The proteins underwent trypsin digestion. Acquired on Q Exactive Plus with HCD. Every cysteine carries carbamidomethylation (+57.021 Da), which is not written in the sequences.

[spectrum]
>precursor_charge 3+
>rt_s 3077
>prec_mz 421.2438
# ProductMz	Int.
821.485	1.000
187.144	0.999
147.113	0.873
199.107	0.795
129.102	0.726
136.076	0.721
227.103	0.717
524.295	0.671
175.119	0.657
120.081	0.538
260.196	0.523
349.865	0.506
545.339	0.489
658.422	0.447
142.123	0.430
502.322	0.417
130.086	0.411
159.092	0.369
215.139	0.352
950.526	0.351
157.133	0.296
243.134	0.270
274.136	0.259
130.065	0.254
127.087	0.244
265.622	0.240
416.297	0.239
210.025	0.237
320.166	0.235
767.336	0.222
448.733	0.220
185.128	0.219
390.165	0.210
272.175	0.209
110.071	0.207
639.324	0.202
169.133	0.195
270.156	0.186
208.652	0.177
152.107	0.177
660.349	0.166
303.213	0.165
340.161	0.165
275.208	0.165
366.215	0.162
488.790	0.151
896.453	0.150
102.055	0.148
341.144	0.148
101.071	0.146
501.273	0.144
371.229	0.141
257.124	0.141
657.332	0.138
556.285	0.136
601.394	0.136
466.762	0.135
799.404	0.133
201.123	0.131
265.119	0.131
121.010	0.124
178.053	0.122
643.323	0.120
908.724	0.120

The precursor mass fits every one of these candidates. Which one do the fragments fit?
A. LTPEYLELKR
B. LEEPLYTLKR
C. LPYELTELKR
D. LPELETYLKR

The answer is A.

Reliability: 0.99
What each peak is:
mz,ion
175.12,y_1
303.21,y_2
416.30,y_3
208.65,y_3²⁺
545.34,y_4
658.42,y_5
821.49,y_6
950.53,y_7
524.30,y_8²⁺
349.87,y_8³⁺
215.14,b_2
466.76,y_7-H2O²⁺
187.14,a_2
371.23,int ELK
390.17,int PEY
102.06,imm. E
136.08,imm. Y